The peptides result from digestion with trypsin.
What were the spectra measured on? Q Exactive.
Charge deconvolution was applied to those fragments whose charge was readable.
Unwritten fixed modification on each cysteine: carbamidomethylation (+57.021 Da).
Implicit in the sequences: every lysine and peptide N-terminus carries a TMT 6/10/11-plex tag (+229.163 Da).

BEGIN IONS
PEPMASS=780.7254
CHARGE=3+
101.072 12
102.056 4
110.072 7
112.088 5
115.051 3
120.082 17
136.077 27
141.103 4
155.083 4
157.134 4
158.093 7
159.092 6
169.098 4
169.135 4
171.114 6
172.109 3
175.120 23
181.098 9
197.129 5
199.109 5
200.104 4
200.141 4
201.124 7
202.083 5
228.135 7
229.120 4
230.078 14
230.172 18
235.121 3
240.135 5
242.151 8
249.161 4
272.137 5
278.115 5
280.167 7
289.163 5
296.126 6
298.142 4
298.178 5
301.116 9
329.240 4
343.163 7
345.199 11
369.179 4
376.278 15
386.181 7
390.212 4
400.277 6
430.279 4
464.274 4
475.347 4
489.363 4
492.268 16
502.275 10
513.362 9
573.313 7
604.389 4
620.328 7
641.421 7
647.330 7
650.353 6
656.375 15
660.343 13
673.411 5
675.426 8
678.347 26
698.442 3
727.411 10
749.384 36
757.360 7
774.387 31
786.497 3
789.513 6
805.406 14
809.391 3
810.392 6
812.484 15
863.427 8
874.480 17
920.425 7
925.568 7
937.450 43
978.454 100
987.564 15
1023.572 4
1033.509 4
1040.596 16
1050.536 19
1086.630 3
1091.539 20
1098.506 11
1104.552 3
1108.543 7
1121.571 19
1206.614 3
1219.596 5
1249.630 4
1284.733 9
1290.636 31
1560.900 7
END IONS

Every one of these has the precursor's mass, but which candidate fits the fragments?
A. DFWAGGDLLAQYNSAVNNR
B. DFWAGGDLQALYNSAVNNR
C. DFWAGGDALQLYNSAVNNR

Answer: B
In terms of matched b and y ions, the counts are 15 for A, 19 for B and 15 for C.

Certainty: very high
Labelled peaks:
y1+: 175.120
y2+: 289.163
y4+: 502.275
y5+: 573.313
y6+: 660.343
y7+: 774.387
y8+: 937.450
y9+: 1050.536
y10+: 1121.571
y11+: 1249.630
b1+: 345.199
b2+: 492.268
b3+: 678.347
b4+: 749.384
b6+: 863.427
b7+: 978.454
b8+: 1091.539
b9+: 1219.596
b10+: 1290.636
y1-NH3+: 158.093
y2-NH3+: 272.137
y3-NH3+: 386.181
y7-NH3+: 757.360
y8-NH3+: 920.425
y9-NH3+: 1033.509
y10-NH3+: 1104.552
a2+: 464.274
a3+: 650.353
int. GG: 115.051
int. AV: 171.114
int. QA-CO: 172.109
int. QA: 200.104
int. DL-CO: 201.124
int. NS: 202.083
int. DL: 229.120
int. GGD: 230.078
int. LQ: 242.151
int. YN: 278.115
int. AGGD: 301.116
int. GGDL: 343.163
Imm-Q: 101.072
Imm-R-NH3: 112.088
Imm-F: 120.082
Imm-Y: 136.077
Imm-W: 159.092
intact tag: 230.172